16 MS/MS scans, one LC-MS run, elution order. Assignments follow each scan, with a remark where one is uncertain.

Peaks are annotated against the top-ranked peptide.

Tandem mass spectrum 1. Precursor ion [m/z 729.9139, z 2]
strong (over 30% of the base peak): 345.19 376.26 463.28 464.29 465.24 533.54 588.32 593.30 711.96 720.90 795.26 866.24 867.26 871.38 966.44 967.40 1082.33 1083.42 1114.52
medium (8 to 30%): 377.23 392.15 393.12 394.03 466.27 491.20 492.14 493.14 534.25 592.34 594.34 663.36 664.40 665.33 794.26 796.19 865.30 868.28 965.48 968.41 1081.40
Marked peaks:
376.26 y1 +K[+229.1629]
491.20 y2 +D
588.32 y3 +P
1114.52 y8
345.19 b1 +[+229.1629]-N[+0.9840]
871.38 b6
1083.42 b8 +PD
720.90 prec-H2O++
377.23 y1 isotope
Ranking:
#1 [+229.1629]-N[+0.9840]GQVIEPDK[+229.1629] [95%]
Source protein: Zinc finger CCCH domain-containing protein 7A (ZC3H7A, Q8IWR0)
Precursor neutral mass: 1457.813 Da

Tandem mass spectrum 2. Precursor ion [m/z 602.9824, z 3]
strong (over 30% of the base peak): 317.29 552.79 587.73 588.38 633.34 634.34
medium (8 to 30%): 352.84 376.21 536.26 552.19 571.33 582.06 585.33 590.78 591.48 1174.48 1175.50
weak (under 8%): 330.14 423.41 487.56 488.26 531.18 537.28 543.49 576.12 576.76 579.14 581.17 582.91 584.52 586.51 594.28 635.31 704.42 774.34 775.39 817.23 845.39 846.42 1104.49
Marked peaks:
376.21 y1 +K[+229.1629]
536.26 y2 +C[+57.0215]
633.34 y3 +P
704.42 y4 +A
352.84 y4++
531.18 b3 +[+229.1629]-SVN[+0.9840]
774.34 b6 +GSV
845.39 b7 +A
423.41 b7++
552.19 b9++ +EE
1174.48 b10 +A
587.73 b10++
571.33 b4-NH3
317.29 b1 or y3++
537.28 y2 isotope
Ranking:
#1 [+229.1629]-SVN[+0.9840]GSVAEEAPC[+57.0215]K[+229.1629] [65%]
Precursor neutral mass: 1805.925 Da

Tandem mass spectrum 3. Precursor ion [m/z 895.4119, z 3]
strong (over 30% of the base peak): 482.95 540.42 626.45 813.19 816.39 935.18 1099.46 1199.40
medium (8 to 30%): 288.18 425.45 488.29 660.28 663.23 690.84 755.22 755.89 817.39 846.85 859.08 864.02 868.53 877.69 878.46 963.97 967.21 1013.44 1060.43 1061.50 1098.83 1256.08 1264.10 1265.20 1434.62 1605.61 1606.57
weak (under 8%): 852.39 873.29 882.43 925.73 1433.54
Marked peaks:
288.18 y2 +LR
488.29 y4 +AE
660.28 y6 +GD
816.39 y8 +GV
1060.43 y10 +EN[+0.9840]
1433.54 y13 +EED
1605.61 y15 +GD
425.45 b3++ +[+229.1629]-FK[+229.1629]D
482.95 b4++ +D
540.42 b5++ +D
626.45 b7++ +GD
690.84 b8++ +E
755.22 b9++ +E
813.19 b10++ +D
877.69 b11++ +E
935.18 b12++ +N[+0.9840]
1013.44 b14++ +GV
1099.46 b16++ +GD
1199.40 b18++ +AE
868.53 b11-H2O++
925.73 b12-H2O++
817.39 y8 isotope
Ranking:
#1 [+229.1629]-FK[+229.1629]DDDGDEEDEN[+0.9840]GVGDAELR [98%]
Source protein: Zinc finger CCHC domain-containing protein 8 (ZCCHC8, Q6NZY4)
Precursor neutral mass: 2683.214 Da

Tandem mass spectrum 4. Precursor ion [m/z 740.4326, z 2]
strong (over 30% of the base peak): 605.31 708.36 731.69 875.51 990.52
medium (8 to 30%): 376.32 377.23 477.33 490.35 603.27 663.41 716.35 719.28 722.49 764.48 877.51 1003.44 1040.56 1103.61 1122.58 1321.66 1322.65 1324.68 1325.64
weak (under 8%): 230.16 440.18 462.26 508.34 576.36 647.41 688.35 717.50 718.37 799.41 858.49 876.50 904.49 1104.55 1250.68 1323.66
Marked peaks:
376.32 y1 +K[+229.1629]
477.33 y2 +T
576.36 y3 +V
647.41 y4 +A
875.51 y6 +NN
990.52 y7 +N[+0.9840]
1103.61 y8 +I
377.23 b1 +[+229.1629]-F
490.35 b2 +I
605.31 b3 +N[+0.9840]
719.28 b4 +N
904.49 b6 +NA
1003.44 b7 +V
1104.55 b8 +T
858.49 y6-NH3
462.26 a2
731.69 prec-H2O++
Ranking:
#1 [+229.1629]-FIN[+0.9840]NNAVTK[+229.1629] [98%]
Source protein: Cullin-1 (CUL1, Q13616)
Precursor neutral mass: 1478.851 Da

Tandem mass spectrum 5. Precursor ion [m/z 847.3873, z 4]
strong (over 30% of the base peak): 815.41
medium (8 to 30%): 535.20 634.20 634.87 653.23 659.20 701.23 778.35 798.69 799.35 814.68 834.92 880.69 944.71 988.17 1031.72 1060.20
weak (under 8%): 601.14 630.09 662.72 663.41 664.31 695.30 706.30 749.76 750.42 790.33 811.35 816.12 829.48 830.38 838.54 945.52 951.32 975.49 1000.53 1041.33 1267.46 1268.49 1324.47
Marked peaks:
535.20 y4
664.31 y5 +E
811.35 y6 +F
1041.33 y8 +DD
1267.46 y10 +PE
634.20 y10++
1324.47 y11 +G
749.76 y13++ +SS
799.35 b12++
880.69 b13++ +Y
944.71 b14++ +Q
988.17 b15++ +S
1031.72 b16++ +S
1060.20 b17++ +G
1268.49 y10 isotope
Ranking:
#1 [+229.1629]-IVQQYHPSNNGEYQSSGPEDDFESC[+57.0215]LR isolated at M+1 [85%]
Source protein: AP-1 complex-associated regulatory protein (AP1AR, Q63HQ0)
Precursor neutral mass: 3385.520 Da (M+1 peak)

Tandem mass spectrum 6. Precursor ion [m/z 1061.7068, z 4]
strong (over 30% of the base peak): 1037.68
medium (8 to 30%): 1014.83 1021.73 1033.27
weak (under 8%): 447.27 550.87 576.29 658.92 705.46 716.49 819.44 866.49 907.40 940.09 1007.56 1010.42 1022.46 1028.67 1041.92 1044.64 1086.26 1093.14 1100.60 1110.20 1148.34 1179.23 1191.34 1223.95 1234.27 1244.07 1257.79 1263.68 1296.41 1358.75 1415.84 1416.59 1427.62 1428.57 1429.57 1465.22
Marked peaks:
819.44 y5
550.87 y8++ +GSH
658.92 y10++ +SE
1427.62 b10
1021.73 b15++
1179.23 b18++ +EGE
1415.84 b22-H3PO4++
1428.57 b10 isotope
Ranking:
#1 [+229.1629]-EPIPEEQEMDFRPVDEGEEC[+57.0215]S[+79.9663]DSEGSHNEEAK[+229.1629] [75%]
Precursor neutral mass: 4242.798 Da

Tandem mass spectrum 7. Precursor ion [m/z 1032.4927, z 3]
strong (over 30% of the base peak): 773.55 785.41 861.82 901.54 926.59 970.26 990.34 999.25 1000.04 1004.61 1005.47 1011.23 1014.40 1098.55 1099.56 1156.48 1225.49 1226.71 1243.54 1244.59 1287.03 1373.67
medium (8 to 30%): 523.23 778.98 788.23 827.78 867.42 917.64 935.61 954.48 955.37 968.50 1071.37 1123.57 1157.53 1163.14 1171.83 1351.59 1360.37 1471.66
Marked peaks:
523.23 y2 +FK[+229.1629]
867.42 y5 +NTE
954.48 y6 +S
1098.55 y8 +GS
1226.71 y9 +Q
1373.67 y10 +F
926.59 y14++
970.26 y15++ +S
1156.48 y18++ +QEN[+0.9840]
1360.37 y22++
785.41 b5
1244.59 b9
788.23 b12++ +PSF
861.82 b13++ +M[+15.9949]
935.61 b14++ +F
999.25 b15++ +Q
1071.37 b17++ +GS
1171.83 b19++ +SN
1287.03 b21++ +TE
917.64 y14-H2O++
1163.14 b19-H2O++
1099.56 y8 isotope
Ranking:
#1 [+229.1629]-FGHVDQEN[+0.9840]SPSFM[+15.9949]FQGSSNTEFK[+229.1629] [65%]
#2 [+229.1629]-FGHVDQENSPSFM[+15.9949]FQGSSNTEFK[+229.1629] isolated at M+1 [15%]
#3 [+229.1629]-FGHVDQ[+0.9840]ENSPSFM[+15.9949]FQGSSNTEFK[+229.1629] [10%]
A deamidated peptide is hard to tell from a heavier isotope of the unmodified one.
Source protein: E3 SUMO-protein ligase RanBP2 (RANBP2, P49792)
Precursor neutral mass: 3094.456 Da

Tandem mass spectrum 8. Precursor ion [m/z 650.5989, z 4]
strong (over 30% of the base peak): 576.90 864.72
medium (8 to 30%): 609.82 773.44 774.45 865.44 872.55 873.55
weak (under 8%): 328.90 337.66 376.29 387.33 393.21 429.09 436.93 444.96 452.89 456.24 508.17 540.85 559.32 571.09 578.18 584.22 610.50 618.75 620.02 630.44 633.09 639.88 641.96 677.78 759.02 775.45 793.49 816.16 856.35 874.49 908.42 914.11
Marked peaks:
759.02 y10++
816.16 y11++ +N
864.72 y12++ +P
576.90 y12+++
914.11 y13++ +V
609.82 y13+++
773.44 b5
872.55 b6 +V
559.32 b3-H2O
774.45 b5 isotope
873.55 b6 isotope
Ranking:
#1 [+229.1629]-FLSPVVPNYDNVHPN[+0.9840]YHK[+229.1629] [85%]
#2 [+229.1629]-FLSPVVPNYDN[+0.9840]VHPNYHK[+229.1629] [5%]
Positional isomers that this scan does not fully resolve.
Source protein: Eukaryotic translation initiation factor 3 subunit L (EIF3L, Q9Y262)
Precursor neutral mass: 2598.366 Da

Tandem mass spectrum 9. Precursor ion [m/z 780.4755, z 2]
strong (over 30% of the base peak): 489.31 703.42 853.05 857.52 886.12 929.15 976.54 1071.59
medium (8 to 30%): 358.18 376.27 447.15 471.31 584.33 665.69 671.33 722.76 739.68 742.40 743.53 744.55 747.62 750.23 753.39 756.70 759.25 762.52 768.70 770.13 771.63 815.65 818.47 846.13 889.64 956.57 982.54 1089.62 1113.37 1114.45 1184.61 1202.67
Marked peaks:
376.27 y1 +K[+229.1629]
489.31 y2 +I
703.42 y4 +VD
818.47 y5 +D
976.54 y7 +SA
1089.62 y8 +L
1202.67 y9 +L
358.18 b1 +[+229.1629]-Q
471.31 b2 +L
584.33 b3 +L
671.33 b4 +S
742.40 b5 +A
857.52 b6 +D
956.57 b7 +V
1071.59 b8 +D
1184.61 b9 +I
771.63 prec-H2O++
Ranking:
#1 [+229.1629]-QLLSADVDIK[+229.1629] [99%]
Source protein: Vesicle-fusing ATPase (NSF, P46459)
Precursor neutral mass: 1558.936 Da
Specificity: one end was not made by the enzyme

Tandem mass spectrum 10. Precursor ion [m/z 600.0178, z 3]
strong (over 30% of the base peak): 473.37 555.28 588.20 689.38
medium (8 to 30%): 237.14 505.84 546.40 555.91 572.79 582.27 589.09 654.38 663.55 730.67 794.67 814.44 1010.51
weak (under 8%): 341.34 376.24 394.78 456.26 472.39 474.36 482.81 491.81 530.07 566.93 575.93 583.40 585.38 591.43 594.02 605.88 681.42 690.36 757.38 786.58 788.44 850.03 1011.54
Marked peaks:
376.24 y1 +K[+229.1629]
473.37 y2 +P
588.20 y3 +D
689.38 y4 +T
788.44 y5 +V
394.78 y5++
472.39 b2 +[+229.1629]-T[+27.9949]L
585.38 b3 +L
757.38 b5 +GD
814.44 b6 +G
1010.51 b8 +PV
505.84 b8++
555.28 b9++ +V
605.88 b10++ +T
663.55 b11++ +D
546.40 b9-H2O++
654.38 b11-H2O++
237.14 y2++ or b2++
594.02 prec-H2O+++
474.36 y2 isotope
589.09 y3 isotope
690.36 y4 isotope
1011.54 b8 isotope
Ranking:
#1 [+229.1629]-T[+27.9949]LLGDGPVVTDPK[+229.1629] [85%]
Source protein: Rho GDP-dissociation inhibitor 2 (ARHGDIB, P52566)
Precursor neutral mass: 1797.032 Da

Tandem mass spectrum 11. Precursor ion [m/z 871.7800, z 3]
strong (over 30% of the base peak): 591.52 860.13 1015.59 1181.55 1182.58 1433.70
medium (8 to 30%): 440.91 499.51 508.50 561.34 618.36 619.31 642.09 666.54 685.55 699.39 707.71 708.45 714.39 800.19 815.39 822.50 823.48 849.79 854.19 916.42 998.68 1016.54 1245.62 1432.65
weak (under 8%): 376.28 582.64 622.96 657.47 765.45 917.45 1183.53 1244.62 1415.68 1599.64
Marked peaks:
376.28 y1 +K[+229.1629]
561.34 y3 +GQ
618.36 y4 +G
765.45 y5 +F
822.50 y6 +G
1181.55 y9 +PDF
591.52 y9++
642.09 y10++ +T
685.55 y11++ +S
800.19 y13++ +NN[+0.9840]
849.79 y14++ +V
714.39 b6
815.39 b7 +T
916.42 b8 +T
1015.59 b9 +V
508.50 b9++
1244.62 b11 +NN[+0.9840]
622.96 b11++
666.54 b12++ +S
1432.65 b13 +T
998.68 b18++
657.47 b12-H2O++
1415.68 b13-NH3
619.31 y4 isotope
823.48 y6 isotope
917.45 b8 isotope
1016.54 b9 isotope
1433.70 b13 isotope
Ranking:
#1 [+229.1629]-IGGDAATTVNN[+0.9840]STPDFGFGGQK[+229.1629] [60%]
#2 [+229.1629]-IGGDAATTVN[+0.9840]NSTPDFGFGGQK[+229.1629] [35%]
Positional isomers that this scan does not fully resolve.
Source protein: Far upstream element-binding protein 2 (KHSRP, Q92945)
Precursor neutral mass: 2612.318 Da

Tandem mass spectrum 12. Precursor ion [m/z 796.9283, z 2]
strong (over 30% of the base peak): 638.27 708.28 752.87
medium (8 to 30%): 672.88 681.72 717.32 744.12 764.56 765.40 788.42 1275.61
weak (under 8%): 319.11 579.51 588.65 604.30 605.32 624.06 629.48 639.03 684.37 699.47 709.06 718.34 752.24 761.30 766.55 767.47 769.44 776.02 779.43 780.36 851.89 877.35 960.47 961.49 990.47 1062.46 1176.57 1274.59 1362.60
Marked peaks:
319.11 y4
761.30 y8
604.30 b3 +[+229.1629]-NFI
717.32 b4 +L
960.47 b6 +DQ
1274.59 b9 +TNV
744.12 y8-NH3
699.47 b4-H2O
718.34 b4 isotope
Ranking:
#1 [+229.1629]-NFILDQTNVSAAA [85%]
Source protein: Heterogeneous nuclear ribonucleoprotein U (HNRNPU, Q00839)
Precursor neutral mass: 1591.842 Da
Specificity: one end was not made by the enzyme

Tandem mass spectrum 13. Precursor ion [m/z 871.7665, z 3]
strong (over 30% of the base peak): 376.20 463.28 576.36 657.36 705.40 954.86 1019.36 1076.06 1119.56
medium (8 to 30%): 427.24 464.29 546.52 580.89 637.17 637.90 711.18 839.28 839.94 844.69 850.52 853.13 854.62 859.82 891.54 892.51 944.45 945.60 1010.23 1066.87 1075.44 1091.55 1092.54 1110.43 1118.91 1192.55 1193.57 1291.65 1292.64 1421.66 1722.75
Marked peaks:
376.20 y1 +K[+229.1629]
463.28 y2 +S
576.36 y3 +L
705.40 y4 +E
891.54 y5 +W
1192.55 y8 +GDE
657.36 b5
944.45 b8 +SEA
1091.55 b9 +M[+15.9949]
1291.65 b11 +SL
711.18 b12++ +E
954.86 b16++
1019.36 b17++ +E
1075.44 b18++ +L
1722.75 y13-NH3
580.89 b10-H2O++
1110.43 b19-H2O++ or b19-NH3++
464.29 y2 isotope
892.51 y5 isotope
1092.54 b9 isotope
1193.57 y8 isotope
1292.64 b11 isotope
Ranking:
#1 [+229.1629]-EGGALSEAM[+15.9949]SLEGDEWELSK[+229.1629] isolated at M+1 [99%]
Source protein: Mitotic checkpoint serine/threonine-protein kinase BUB1 beta (BUB1B, O60566)
Precursor neutral mass: 2612.278 Da (M+1 peak)

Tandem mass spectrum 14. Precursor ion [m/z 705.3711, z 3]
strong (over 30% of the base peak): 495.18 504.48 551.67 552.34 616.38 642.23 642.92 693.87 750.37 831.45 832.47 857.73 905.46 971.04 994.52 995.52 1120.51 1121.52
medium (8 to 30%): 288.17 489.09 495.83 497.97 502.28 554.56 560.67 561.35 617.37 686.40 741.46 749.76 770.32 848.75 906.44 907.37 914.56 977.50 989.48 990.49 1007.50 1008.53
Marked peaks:
288.17 y2 +LR
502.28 y4 +TI
616.38 y5 +N
831.45 y7 +QS
994.52 y8 +Y
497.97 y8++
554.56 y9++ +L
1007.50 b7
1120.51 b8 +L
560.67 b8++
642.23 b9++ +Y
750.37 b11++ +QS
857.73 b13++ +NT
686.40 y6-NH3
977.50 y8-NH3
989.48 b7-H2O
1008.53 b7 isotope
1121.52 b8 isotope
Ranking:
#1 [+229.1629]-FQ[+0.9840]DGDLTLYQSNTILR [80%]
Precursor neutral mass: 2113.091 Da

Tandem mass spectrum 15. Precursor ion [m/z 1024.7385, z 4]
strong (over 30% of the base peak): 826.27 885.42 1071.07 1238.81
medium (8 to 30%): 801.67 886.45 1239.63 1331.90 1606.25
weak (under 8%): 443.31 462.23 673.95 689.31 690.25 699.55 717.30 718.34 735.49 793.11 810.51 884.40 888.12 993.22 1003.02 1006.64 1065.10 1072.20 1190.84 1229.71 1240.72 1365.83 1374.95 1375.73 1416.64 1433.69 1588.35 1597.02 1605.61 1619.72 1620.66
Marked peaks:
717.30 y6
1238.81 y23++
826.27 y23+++
1331.90 y24++ +W
888.12 y24+++
1605.61 y29++
1071.07 y29+++
689.31 b4
885.42 b6 +PV
1433.69 b11
1619.72 b12 +W
1229.71 y23-H2O++
1416.64 b11-NH3
690.25 b4 isotope
718.34 y6 isotope
886.45 b6 isotope
1620.66 b12 isotope
Ranking:
#1 [+229.1629]-EESNPVPYNSSWPPFQDLPLSSSM[+15.9949]TPASSSSRPDR isolated at M+1 [60%]
Precursor neutral mass: 4094.925 Da (M+1 peak)

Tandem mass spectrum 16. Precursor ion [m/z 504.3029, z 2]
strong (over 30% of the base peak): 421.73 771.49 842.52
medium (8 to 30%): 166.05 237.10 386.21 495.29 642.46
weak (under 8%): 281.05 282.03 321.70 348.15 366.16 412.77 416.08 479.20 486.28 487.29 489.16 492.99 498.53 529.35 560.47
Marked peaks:
166.05 y1 +F
237.10 y2 +A
366.16 y3 +E
479.20 y4 +L
529.35 b3 +[+229.1629]-SVI
642.46 b4 +L
771.49 b5 +E
842.52 b6 +A
348.15 y3-H2O
495.29 prec-H2O++
Ranking:
#1 [+229.1629]-SVILEAF [99%]
Source protein: Cullin-associated NEDD8-dissociated protein 1 (CAND1, Q86VP6)
Precursor neutral mass: 1006.591 Da
Specificity: one end was not made by the enzyme

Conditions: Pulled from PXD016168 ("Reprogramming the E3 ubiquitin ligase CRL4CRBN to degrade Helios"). In terms of species, the sample is from Homo sapiens. Recorded for this sample: run type: fraction series; strain: Jurkat; material: cells; health: T-cell acute lymphoblastic leukemia cell line; time: 4 hours; tmt channels: vehicle (DMSO) x3, ALV1 1 µM, ALV2 1 µM; fraction: 1. Enzymatic digestion was performed using trypsin. The measurements used Orbitrap Fusion Lumos as the mass spectrometer and CID for fragmentation. The fragment scans are low resolution (about ±0.5 m/z).